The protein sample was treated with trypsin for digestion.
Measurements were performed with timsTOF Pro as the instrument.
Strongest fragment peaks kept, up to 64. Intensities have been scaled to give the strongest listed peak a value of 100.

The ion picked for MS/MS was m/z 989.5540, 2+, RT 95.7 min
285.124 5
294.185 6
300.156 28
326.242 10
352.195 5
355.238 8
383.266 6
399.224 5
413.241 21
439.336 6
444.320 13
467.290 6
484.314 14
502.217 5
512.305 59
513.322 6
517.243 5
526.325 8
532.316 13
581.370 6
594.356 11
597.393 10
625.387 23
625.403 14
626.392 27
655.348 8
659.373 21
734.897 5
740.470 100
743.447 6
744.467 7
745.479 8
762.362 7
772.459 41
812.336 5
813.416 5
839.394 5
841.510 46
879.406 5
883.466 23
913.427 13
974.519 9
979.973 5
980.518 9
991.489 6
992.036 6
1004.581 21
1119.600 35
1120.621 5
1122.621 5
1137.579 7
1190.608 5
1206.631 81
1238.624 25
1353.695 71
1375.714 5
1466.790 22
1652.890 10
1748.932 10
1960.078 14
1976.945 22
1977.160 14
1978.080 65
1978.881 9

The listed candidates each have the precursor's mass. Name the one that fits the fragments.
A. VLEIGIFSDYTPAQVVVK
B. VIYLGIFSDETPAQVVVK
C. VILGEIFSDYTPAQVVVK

Answer: C
The b and y ion matches total 15 for A, 6 for B and 17 for C.

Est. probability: 99%
What each peak is:
444.320: y4
740.470: y7
841.510: y8
1004.581: y9
1119.600: y10
1206.631: y11
1353.695: y12
1466.790: y13
883.466: y16^2
326.242: b3
383.266: b4
512.305: b5
625.387: b6
772.459: b7
974.519: b9
1137.579: b10
1238.624: b11
626.392: y6-NH3
1748.932: y16-NH3
484.314: a5
597.393: a6
744.467: a7
1978.080: precursor
300.156: int. LGE
413.241: int. ILGE
594.356: int. PAQVVV